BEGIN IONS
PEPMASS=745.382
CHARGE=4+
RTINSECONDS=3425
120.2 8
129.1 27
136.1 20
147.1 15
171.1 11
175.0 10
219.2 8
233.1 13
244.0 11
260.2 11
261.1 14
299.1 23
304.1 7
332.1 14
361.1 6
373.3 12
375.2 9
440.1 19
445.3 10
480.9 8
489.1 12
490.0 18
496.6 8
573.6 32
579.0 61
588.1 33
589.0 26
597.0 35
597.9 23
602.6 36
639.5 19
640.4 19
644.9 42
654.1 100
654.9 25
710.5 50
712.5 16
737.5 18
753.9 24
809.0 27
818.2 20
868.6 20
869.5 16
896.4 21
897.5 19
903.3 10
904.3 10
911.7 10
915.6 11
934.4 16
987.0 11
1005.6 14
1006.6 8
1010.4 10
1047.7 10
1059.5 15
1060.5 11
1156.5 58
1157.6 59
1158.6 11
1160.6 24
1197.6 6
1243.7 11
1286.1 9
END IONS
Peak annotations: 147.1 = y1 +K, 260.2 = y2 +I, 373.3 = y3 +I, 896.4 = y7, 1059.5 = y8 +Y, 1156.5 = y9 +P, 579.0 = y9(2+), 1243.7 = y10 +S, 1005.6 = b9, 654.1 = b12(2+) +STL, 710.5 = b13(2+) +L, 753.9 = b14(2+) +S, 818.2 = b15(2+) +Q, 129.1 = y1-18, 299.1 = a3, 868.6 = b16(2+) or b8, 136.1 = immonium Y, 1006.6 = b9+i, 1060.5 = y8+i
ID: LRGNEVQAHSTLLSQTSPYNDMYIIK
Confidence: 99%
Alternative assignments: none in contention
PTMs: none
Molecular formula: C130H208N36O42S
Share of listed intensity explained: 40%
Bond coverage: 12 of 25
Source protein: Centrosomal protein 85kDa S homeolog (cep85.S, A0A8J0Q356)
Location: 295-320
Organism: Xenopus laevis
Precursor neutral mass: 2977.499 Da
Residues the ladder does not order: L1-H9, S10-L12, N20-Y23

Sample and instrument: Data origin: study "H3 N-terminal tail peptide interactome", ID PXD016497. Sample from Xenopus laevis. Recorded for this sample: material: egg extract; extract: biotinylated H3.3 N-terminal tail peptide pull-down, streptavidin beads. Protease used: trypsin. Precursors were fragmented using HCD; instrument: Orbitrap Fusion. The fragment scans are low resolution (about ±0.5 m/z).